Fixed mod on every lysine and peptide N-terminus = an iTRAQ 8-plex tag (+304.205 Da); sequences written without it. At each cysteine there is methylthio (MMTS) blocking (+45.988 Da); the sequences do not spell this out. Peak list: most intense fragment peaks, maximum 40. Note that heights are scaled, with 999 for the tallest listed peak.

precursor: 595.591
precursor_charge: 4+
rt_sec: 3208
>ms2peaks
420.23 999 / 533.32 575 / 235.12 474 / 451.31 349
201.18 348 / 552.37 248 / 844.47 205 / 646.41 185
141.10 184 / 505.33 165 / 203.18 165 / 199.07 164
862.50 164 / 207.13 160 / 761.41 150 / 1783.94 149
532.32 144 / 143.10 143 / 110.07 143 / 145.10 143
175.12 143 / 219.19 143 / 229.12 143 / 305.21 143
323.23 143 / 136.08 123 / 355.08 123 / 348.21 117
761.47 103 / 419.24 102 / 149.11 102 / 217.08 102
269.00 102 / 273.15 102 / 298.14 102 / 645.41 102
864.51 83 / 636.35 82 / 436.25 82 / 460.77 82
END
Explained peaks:
y1	451.31
y2	552.37
b1	420.23
b2	533.32
b3	646.41
b5	862.50
b5-H2O	844.47
a2	505.33
internal PH-CO	207.13
internal PH	235.12
immonium H	110.07
immonium Y	136.08
cleaved tag	305.21
Matches: {"DLLDTVLPHLYNETK": "90%"}
Molecular formula: C94[13C]14H175N25[15N]2O32
Cleavages seen: 6 of 14
From protein: Cullin-associated NEDD8-dissociated protein 1 (CAND1, Q86VP6)
Position in protein: 1043-1057
Organism: Homo sapiens
Precursor neutral mass: 2378.335 Da
Order not fixed by the main ion series: D4-T5, V6-E13

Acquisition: The sample is from Homo sapiens. Protease used: trypsin. Acquired on TripleTOF 5600.